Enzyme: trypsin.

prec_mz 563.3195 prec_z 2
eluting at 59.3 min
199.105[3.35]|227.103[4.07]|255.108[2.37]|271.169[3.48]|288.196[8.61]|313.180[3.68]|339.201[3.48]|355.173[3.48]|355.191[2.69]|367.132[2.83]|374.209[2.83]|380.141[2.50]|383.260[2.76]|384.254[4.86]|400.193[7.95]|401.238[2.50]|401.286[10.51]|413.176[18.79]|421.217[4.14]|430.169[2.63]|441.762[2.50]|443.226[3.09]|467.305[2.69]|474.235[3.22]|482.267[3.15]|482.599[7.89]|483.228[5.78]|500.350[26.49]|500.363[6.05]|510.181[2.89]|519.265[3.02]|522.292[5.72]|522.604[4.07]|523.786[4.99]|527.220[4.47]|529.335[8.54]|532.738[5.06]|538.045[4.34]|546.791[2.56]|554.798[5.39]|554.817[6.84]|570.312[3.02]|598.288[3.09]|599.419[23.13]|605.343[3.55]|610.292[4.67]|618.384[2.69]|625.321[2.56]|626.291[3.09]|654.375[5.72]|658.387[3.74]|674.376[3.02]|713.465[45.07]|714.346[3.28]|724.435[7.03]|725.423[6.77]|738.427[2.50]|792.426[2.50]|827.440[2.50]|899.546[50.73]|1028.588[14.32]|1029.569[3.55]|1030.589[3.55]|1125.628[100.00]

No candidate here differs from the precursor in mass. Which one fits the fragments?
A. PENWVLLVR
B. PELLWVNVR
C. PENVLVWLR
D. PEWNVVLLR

Option D.

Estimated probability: 99%
Peak assignments: 401.286 (y3); 500.350 (y4); 599.419 (y5); 713.465 (y6); 899.546 (y7); 1028.588 (y8); 227.103 (b2); 413.176 (b3); 527.220 (b4); 626.291 (b5); 384.254 (y3-NH3); 441.762 (y7-NH3²⁺); 199.105 (a2); 554.817 (parent-NH3²⁺); 400.193 (internal WNV); 430.169 (internal EWN)